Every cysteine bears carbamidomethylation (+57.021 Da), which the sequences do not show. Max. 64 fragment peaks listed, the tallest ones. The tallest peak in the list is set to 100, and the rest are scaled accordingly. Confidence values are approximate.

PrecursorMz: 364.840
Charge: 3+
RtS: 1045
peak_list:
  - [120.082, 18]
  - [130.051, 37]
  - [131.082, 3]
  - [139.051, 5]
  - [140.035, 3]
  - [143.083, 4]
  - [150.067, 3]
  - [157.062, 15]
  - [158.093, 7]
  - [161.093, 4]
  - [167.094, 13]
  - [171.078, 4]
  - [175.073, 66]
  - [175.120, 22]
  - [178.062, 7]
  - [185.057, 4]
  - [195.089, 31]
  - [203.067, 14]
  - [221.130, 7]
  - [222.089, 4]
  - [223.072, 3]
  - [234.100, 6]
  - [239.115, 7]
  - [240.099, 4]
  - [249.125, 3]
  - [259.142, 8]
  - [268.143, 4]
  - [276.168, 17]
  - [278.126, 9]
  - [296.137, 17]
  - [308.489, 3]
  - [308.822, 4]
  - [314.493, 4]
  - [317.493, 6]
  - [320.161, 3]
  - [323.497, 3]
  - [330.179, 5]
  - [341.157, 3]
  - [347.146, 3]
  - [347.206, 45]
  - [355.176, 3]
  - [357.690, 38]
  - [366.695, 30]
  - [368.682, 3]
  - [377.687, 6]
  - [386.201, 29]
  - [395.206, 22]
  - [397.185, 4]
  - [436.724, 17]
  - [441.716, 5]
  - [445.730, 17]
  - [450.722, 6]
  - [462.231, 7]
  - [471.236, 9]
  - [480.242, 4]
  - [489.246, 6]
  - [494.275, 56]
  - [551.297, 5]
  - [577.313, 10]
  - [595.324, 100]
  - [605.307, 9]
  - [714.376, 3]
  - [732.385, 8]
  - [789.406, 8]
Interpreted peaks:
120.082	imm(F)
158.093	y1-NH3+
167.094	int. GH-CO
175.073	a2+
175.120	y1+
185.057	b2-H2O+
195.089	int. GH
203.067	b2+
221.130	int. TF-CO
239.115	int. HT
249.125	int. TF
259.142	y2-NH3+
276.168	y2+
278.126	int. TGH-H2O
296.137	int. TGH
320.161	int. TFA
330.179	y3-NH3+
347.206	y3+
357.690	y6-H2O++
366.695	y6++
386.201	y7-H2O++
395.206	y7++
397.185	int. TGHT
436.724	y8-H2O++
445.730	y8++
480.242	y9-H2O++
489.246	y9++
494.275	y4+
577.313	y5-H2O+
595.324	y5+
714.376	y6-H2O+
732.385	y6+
789.406	y7+
Sequences that fit: {"DSTGHTFATR": "99%"}
Calculated mass: 1091.4996 Da; Intensity explained: 78%; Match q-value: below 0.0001; From protein: 40S ribosomal protein S4 (LOC113495374, A0A7E5VNH5); Location: 212-221; Protein's organism: Trichoplusia ni; Precursor neutral mass: 1091.498 Da

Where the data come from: The sample is from Trichoplusia ni. Sample conditions: strain: High Five cells; material: purified recombinant human UBR4/KCMF1/CALM1 complex with copurified insect proteins; extract: HisTrap affinity and size-exclusion purification. Digestion of the proteins employed trypsin. The fragmentation method was HCD, and the measurements were made on Orbitrap Exploris 480.